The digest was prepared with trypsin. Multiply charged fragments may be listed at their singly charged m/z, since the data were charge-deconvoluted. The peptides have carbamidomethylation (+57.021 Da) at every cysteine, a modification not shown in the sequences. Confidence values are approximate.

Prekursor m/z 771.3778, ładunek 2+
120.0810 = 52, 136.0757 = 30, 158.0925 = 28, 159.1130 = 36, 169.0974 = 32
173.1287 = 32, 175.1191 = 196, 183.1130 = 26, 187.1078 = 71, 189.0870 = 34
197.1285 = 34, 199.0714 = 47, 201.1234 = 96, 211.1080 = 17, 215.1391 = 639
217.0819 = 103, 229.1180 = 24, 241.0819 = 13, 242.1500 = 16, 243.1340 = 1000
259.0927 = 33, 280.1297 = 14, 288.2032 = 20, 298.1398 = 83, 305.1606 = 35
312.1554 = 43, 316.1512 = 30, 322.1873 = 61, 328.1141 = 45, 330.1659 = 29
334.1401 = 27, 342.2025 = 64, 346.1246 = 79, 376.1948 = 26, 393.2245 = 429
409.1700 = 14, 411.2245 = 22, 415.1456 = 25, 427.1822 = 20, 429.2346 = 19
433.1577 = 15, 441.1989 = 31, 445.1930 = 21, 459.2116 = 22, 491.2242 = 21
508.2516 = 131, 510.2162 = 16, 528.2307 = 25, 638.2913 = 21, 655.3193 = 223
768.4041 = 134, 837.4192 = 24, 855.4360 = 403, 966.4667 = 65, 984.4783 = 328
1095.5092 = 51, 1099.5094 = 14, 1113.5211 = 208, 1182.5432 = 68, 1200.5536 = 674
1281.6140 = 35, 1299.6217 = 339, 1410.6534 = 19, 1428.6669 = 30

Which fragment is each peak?
175.1191 is y1 +R, 322.1873 is y2 +F, 393.2245 is y3 +A, 508.2516 is y4 +D, 655.3193 is y5 +F, 768.4041 is y6 +L, 855.4360 is y7 +S, 984.4783 is y8 +E, 1113.5211 is y9 +E, 1200.5536 is y10 +S, 1299.6217 is y11 +V, 1428.6669 is y12 +E, 243.1340 is b2 +LE, 342.2025 is b3 +V, 429.2346 is b4 +S, 158.0925 is y1-17, 305.1606 is y2-17, 376.1948 is y3-17, 491.2242 is y4-17, 638.2913 is y5-17, 837.4192 is y7-18, 966.4667 is y8-18, 1095.5092 is y9-18, 1182.5432 is y10-18, 1281.6140 is y11-18, 1410.6534 is y12-18, 411.2245 is b4-18, 215.1391 is a2, 159.1130 is VS-28 internal, 169.0974 is VS-18 internal, 173.1287 is SL-28 internal, 183.1130 is SL-18 internal, 187.1078 is VS internal, 189.0870 is SE-28 internal, 199.0714 is SE-18 internal, 201.1234 is SL internal, 211.1080 is EV-18 internal, 217.0819 is SE internal, 229.1180 is EV internal, 241.0819 is EE-18 internal, 259.0927 is EE internal, 298.1398 is EVS-18 internal, 312.1554 is ESL-18 internal, 316.1512 is EVS internal, 328.1141 is SEE-18 internal, 330.1659 is ESL internal, 334.1401 is FDA internal, 346.1246 is SEE internal, 433.1577 is SEES internal, 445.1930 is EVSE internal, 459.2116 is EESL internal, 120.0810 is Imm-F

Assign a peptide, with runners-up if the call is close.
* LEVSEESLFDAFR (99%)

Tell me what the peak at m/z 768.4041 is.
m/z 768.4041, ion y6, the last 6 residues (LFDAFR), charge 1+.